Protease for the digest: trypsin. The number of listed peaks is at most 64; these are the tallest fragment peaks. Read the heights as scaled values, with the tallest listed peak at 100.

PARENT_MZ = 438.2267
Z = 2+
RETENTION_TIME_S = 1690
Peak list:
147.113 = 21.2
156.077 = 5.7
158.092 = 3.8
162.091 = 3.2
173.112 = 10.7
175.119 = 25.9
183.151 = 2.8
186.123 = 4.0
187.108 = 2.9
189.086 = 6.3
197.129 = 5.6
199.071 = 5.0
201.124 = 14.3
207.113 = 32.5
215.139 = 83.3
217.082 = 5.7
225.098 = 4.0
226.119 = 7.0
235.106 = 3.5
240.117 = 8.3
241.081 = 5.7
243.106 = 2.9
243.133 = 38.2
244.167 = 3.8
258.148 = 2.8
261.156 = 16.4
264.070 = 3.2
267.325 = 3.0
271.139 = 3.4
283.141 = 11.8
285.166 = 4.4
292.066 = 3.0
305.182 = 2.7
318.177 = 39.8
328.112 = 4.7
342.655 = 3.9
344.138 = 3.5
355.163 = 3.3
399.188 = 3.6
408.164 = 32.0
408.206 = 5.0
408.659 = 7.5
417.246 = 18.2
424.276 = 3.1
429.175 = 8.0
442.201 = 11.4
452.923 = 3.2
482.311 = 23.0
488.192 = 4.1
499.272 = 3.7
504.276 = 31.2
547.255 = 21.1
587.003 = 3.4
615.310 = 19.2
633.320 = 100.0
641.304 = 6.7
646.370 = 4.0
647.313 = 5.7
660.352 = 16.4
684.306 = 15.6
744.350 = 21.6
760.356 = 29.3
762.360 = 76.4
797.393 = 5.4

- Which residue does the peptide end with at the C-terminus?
  Lysine [K].

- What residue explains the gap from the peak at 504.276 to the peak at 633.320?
  The match is glutamate (E): gap 129.044, residue mass 129.043.

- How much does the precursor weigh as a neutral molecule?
  The value is 874.439 Da, the product of (m/z − 1.00728) and 2.

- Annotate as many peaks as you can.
  147.113  y1
187.108  int SV
189.086  int ES-CO
199.071  int ES-H2O
215.139  a2
217.082  int ES
243.133  b2
261.156  y2
271.139  int VGN
318.177  y3
417.246  y4
504.276  y5
633.320  y6
744.350  y7-H2O
762.360  y7

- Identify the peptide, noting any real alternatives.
  LEESVGNK (high)